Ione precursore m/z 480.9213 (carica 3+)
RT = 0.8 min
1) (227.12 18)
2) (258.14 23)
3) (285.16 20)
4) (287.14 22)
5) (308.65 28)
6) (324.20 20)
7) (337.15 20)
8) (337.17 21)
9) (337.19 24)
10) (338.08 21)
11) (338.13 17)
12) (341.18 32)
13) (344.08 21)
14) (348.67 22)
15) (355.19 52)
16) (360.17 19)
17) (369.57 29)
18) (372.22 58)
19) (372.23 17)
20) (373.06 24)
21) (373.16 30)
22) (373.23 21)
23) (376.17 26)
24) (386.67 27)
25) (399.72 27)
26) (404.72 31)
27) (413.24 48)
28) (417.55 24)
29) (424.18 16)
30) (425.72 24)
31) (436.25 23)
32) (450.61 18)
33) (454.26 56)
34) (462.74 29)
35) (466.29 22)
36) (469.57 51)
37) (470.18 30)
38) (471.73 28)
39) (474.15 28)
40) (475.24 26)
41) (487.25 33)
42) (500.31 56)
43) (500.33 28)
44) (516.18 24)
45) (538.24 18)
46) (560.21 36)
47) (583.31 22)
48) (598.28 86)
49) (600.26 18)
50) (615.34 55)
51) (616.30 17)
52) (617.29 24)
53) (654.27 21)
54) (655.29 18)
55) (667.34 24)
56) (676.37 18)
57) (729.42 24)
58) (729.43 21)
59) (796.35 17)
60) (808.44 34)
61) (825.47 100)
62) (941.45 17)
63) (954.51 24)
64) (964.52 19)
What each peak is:
372.22: y3 +PQK
500.31: y4 +K
615.34: y5 +D
825.47: y7 +PL
413.24: y7++
954.51: y8 +E
487.25: b4
616.30: b5 +E
308.65: b5++
941.45: b8 +PLD
258.14: y2-NH3
355.19: y3-NH3
808.44: y7-NH3
404.72: y7-NH3++
598.28: b5-H2O
348.67: b6-NH3++
475.24: p-NH3+++
341.18: DKP internal
454.26: PLDK internal
Proposed sequence: KDDKEPLDKPQK
ID confidence: 0.90
Mods: none
Chemical formula: C62H105N17O22
Mass error: -13.8 ppm
Order not shown by the fragments: K1-K4, P6-L7, P10-K12

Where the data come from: Sample details: organism: Macaca fascicularis; material: sperm. Peptides were generated by digestion with trypsin. MS used: timsTOF Pro.